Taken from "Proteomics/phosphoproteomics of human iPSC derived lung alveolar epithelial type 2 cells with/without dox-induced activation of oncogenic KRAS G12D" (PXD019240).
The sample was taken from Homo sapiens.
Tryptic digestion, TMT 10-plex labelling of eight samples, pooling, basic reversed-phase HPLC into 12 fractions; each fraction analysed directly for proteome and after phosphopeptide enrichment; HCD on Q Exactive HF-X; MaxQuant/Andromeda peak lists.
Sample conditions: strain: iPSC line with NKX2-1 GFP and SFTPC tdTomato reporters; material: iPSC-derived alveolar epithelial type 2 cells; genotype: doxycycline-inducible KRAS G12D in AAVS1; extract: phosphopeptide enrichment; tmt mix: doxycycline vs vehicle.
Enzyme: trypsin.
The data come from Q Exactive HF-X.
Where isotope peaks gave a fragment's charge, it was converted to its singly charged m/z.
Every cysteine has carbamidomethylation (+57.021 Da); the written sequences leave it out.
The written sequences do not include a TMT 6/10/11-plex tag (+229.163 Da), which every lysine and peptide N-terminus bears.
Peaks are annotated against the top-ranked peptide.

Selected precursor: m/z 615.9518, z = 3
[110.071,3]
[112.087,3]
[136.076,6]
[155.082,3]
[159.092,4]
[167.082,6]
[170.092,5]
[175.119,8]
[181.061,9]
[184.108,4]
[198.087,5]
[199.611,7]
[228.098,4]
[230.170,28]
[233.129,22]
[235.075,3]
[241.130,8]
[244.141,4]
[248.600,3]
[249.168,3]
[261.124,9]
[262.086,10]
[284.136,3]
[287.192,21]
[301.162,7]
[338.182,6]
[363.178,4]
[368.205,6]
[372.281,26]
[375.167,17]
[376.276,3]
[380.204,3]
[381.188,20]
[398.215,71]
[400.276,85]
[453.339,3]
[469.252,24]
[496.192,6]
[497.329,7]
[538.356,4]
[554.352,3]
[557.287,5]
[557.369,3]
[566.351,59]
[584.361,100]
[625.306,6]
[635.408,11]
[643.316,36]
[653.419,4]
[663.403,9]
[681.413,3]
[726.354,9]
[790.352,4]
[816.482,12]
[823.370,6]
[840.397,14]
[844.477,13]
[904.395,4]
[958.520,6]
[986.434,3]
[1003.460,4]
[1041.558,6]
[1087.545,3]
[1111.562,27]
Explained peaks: y1 at 175.119; y4 at 496.192; y4++ at 248.600; b1 at 287.192; b2 at 400.276; b3 at 497.329; b4 at 584.361; b5 at 681.413; b6 at 844.477; b7 at 958.520; y2-H3PO4 at 244.141; y3-H3PO4 at 301.162; y4-H3PO4 at 398.215; y4-H3PO4++ at 199.611; y5-H3PO4 at 469.252; y7-H3PO4 at 643.316; y8-H3PO4 at 790.352; y9-H3PO4 at 904.395; b4-H2O at 566.351; b5-H2O at 663.403; b8-CH4SO at 1041.558; b8-H2O at 1087.545; a2 at 372.281; a5 at 653.419; a6 at 816.482; int(PG) at 155.082; int(PY-CO) at 233.129; int(M[Oxidation]S) at 235.075; int(PY) at 261.124; int(NM[Oxidation]) at 262.086; int(PYN) at 375.167; R-NH3 immonium at 112.087; Y immonium at 136.076; cleaved tag at 230.170
Leading candidate: GLPSPYNM[Oxidation]SSAPGS[Phospho]R (confidence 99%)
Modifications: oxidation on M8 and phosphorylation on S14 | Mass error: +0.3 ppm | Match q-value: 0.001 | Species: Homo sapiens | Order not fixed by the main ion series: M8-A11, P12-S14